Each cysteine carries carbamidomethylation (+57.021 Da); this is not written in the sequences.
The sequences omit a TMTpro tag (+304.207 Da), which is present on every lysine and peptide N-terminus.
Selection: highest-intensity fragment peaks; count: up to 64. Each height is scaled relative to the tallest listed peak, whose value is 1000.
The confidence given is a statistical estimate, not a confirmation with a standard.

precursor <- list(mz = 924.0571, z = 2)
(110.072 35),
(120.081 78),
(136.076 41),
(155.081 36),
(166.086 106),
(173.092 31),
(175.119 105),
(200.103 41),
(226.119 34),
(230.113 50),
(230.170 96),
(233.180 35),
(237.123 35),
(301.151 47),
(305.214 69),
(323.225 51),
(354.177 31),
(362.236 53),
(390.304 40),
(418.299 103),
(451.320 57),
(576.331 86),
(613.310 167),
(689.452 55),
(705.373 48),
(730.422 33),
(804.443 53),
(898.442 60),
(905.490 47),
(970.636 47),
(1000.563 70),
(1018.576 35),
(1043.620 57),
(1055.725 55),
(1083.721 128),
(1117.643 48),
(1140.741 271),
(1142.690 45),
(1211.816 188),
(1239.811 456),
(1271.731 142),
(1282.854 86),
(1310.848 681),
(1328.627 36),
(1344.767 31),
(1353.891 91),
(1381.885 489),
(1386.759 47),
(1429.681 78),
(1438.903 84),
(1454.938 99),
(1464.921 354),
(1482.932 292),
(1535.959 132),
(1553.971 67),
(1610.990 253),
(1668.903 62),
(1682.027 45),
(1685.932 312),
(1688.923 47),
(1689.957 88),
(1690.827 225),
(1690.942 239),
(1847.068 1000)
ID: IRPSVLIGVAATAGAF [99%]
Formula: C79[13C]7H144N20[15N]2O22
Mass error: -0.2 ppm
Intensity explained: 54%
Cleavages seen: 11 of 15
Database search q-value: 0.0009
Protein: Malic enzyme (ME1, A0A9F2KUI1)
Observed mass: 1846.100 Da
Peptide ends: one end was not made by the enzyme
Ions assigned: 120.081 F immonium, 155.081 AT-H2O internal, 166.086 y(1), 173.092 AT internal, 200.103 AGA internal, 230.113 TAG internal, 237.123 y(2), 301.151 ATAG internal, 305.214 whole tag, 390.304 a(1), 418.299 b(1), 970.636 b(6), 1055.725 a(7), 1083.721 b(7), 1140.741 b(8), 1211.816 a(9), 1239.811 b(9), 1282.854 a(10), 1310.848 b(10), 1353.891 a(11), 1381.885 b(11), 1454.938 a(12), 1464.921 b(12)-H2O, 1482.932 b(12), 1535.959 b(13)-H2O, 1553.971 b(13), 1610.990 b(14), 1682.027 b(15)

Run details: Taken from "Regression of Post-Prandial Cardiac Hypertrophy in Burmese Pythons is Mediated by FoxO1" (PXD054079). Taxonomy: Python bivittatus. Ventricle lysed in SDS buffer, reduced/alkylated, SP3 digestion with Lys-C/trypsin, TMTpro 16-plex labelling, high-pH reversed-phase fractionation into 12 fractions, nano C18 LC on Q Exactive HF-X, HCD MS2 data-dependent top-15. Conditions of this sample: material: heart ventricle tissue; mixed: pooled feeding timepoints (TMT multiplex). Enzymatic digestion was performed using trypsin. Measurements were performed with Q Exactive HF-X as the instrument. Peaks come from MaxQuant's processed lists, in which most multiply charged fragments are given as 1+.